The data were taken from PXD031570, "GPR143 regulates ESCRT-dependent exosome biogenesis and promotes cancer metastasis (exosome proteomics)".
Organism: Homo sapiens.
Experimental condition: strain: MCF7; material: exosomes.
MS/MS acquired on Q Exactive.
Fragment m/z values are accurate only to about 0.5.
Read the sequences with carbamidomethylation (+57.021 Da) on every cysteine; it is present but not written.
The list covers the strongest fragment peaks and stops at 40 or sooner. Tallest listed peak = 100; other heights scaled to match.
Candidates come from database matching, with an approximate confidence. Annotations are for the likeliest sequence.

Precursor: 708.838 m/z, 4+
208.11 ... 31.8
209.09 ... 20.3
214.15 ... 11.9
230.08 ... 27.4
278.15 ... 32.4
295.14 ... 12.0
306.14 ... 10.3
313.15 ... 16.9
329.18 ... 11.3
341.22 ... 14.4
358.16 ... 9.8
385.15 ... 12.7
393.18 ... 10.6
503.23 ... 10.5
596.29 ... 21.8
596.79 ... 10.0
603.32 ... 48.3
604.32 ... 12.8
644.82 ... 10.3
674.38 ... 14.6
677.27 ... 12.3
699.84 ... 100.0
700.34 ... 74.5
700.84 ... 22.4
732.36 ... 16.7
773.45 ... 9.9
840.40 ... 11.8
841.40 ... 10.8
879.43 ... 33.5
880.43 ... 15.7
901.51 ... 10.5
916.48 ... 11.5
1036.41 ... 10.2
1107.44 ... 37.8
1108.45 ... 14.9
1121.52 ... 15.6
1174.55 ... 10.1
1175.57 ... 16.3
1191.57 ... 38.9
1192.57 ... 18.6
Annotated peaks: no assignments
Proposed peptide: unknown
Measured neutral mass: 2831.323 Da